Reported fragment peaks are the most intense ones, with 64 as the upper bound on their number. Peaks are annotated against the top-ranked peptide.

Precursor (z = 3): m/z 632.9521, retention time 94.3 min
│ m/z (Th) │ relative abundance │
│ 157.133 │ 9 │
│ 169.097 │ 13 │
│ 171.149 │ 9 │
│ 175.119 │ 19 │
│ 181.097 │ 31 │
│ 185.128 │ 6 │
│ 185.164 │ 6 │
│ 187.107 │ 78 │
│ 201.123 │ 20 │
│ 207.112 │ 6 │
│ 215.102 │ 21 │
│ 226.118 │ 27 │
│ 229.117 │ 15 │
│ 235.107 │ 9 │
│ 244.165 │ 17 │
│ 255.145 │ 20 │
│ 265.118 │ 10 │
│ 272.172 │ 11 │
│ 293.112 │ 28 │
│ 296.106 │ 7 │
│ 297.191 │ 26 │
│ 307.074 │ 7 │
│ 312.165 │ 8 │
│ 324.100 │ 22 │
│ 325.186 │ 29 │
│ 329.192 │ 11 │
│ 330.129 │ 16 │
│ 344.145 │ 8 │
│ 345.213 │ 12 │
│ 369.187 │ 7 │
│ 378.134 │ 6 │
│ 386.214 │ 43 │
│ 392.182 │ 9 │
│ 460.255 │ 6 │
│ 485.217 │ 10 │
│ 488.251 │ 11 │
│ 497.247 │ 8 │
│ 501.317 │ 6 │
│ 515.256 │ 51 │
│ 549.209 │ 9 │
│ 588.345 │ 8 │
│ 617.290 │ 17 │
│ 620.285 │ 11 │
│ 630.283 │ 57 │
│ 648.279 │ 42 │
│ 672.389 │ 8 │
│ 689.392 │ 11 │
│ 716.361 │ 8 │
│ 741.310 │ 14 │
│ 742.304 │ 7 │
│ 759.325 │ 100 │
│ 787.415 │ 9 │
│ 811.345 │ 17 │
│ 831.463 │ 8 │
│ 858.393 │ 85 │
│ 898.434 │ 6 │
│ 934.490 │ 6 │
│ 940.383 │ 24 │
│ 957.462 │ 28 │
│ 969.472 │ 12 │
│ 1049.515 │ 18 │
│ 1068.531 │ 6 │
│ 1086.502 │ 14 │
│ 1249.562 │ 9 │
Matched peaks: {"175.12": "y(1) +R", "272.17": "y(2) +P", "329.19": "y(3) +G", "386.21": "y(4) +G", "515.26": "y(5) +E", "630.28": "y(6) +D", "759.33": "y(7) +E", "858.39": "y(8) +V", "957.46": "y(9) +V", "1086.50": "y(10) +E", "1249.56": "y(11) +Y", "324.10": "b(2) +YC[+57.0215]", "549.21": "b(5) +PAG", "648.28": "b(6) +V", "811.35": "b(7) +Y", "940.38": "b(8) +E", "255.15": "y(2)-NH3", "312.17": "y(3)-NH3", "369.19": "y(4)-NH3", "497.25": "y(5)-H2O", "741.31": "y(7)-H2O", "742.30": "y(7)-NH3", "296.11": "a(2)", "620.29": "a(6)", "169.10": "internal-PA", "201.12": "internal-EV-CO", "226.12": "internal-PAG", "229.12": "internal-EV", "265.12": "internal-YE-CO", "293.11": "internal-YE", "325.19": "internal-PAGV", "344.15": "internal-VED", "392.18": "internal-VYE", "488.25": "internal-PAGVY", "617.29": "internal-PAGVYE"}
Matches: {"YC[+57.0215]PAGVYEVVEDEGGPR": "99%"}
Formula: C82H121N21O29S | Mass error: -0.8 ppm | Backbone bonds with an ion: 13 of 16 | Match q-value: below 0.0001 | Source protein: Electron transfer flavoprotein-ubiquinone oxidoreductase (SPO0316, Q5LXA0) | Species: Ruegeria pomeroyi | Precursor neutral mass: 1895.834 Da
Likely co-fragmented peptide: ALYDGHAVAAVAATSALAAR, 3+, precursor 633.67. Ions: b(2) 185.13, y(5) 501.32, y(6) 588.35, y(7) 689.39, y(9) 831.46, b(9) 898.43, b(10) 969.47

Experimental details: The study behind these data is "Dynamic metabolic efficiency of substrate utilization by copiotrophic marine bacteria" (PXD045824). Species listed for the study: Alteromonas macleodii and Ruegeria pomeroyi DSS-3. Experimental condition: strain: DSS-3; material: cells; medium: acetate. Digestion enzyme: trypsin. The instrument used was Orbitrap Fusion.